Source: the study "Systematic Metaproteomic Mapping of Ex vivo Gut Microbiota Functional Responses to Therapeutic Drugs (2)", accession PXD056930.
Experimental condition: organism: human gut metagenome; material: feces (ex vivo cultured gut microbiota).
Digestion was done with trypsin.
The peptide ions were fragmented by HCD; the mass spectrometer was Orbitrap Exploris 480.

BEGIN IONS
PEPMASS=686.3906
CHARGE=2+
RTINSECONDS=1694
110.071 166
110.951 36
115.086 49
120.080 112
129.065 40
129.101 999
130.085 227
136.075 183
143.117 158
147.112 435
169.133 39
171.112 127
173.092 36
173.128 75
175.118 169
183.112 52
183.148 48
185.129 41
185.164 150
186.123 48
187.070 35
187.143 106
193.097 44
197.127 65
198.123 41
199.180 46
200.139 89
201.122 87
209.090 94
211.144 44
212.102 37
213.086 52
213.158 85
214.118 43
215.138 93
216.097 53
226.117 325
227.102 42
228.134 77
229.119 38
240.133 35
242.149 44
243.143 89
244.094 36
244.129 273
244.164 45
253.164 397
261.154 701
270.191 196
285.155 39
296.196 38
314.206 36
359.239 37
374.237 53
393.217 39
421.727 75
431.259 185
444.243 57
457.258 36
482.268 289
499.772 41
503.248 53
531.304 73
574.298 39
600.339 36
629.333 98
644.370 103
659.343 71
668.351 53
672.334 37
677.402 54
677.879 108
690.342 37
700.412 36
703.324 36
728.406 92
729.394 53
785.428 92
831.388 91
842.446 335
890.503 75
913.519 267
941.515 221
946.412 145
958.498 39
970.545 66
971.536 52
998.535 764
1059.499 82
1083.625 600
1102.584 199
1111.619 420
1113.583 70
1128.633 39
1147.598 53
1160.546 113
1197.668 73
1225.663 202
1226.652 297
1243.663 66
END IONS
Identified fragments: 120.080 -> Imm-F; 129.101 -> y1-H2O; 130.085 -> y1-NH3; 143.117 -> int GI-CO; 147.112 -> y1; 171.112 -> int GI; 200.139 -> int IN-CO; 213.086 -> int PD; 214.118 -> int VGG; 228.134 -> int IN; 243.143 -> y2-H2O; 244.129 -> y2-NH3; 253.164 -> b2-NH3; 261.154 -> y2; 270.191 -> b2; 285.155 -> int GIN; 374.237 -> y3; 393.217 -> b7++; 421.727 -> b8++; 431.259 -> y4; 482.268 -> b4; 499.772 -> b10++; 629.333 -> b5; 644.370 -> y7; 677.879 -> parent-NH3++; 700.412 -> a6; 728.406 -> b6; 785.428 -> b7; 842.446 -> b8; 890.503 -> y9; 913.519 -> a9; 941.515 -> b9; 970.545 -> a10; 998.535 -> b10; 1083.625 -> a11; 1102.584 -> y11; 1111.619 -> b11; 1197.668 -> a12; 1225.663 -> b12
Leading candidate: IRPDFVGGVGINK [99%]
Elemental formula: C62H102N18O17; Theoretical neutral mass: 1370.7670 Da; Share of listed intensity explained: 66%; Cleavages seen: 10 of 12; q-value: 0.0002; Stretches of unproven order: I1-R2, P3-D4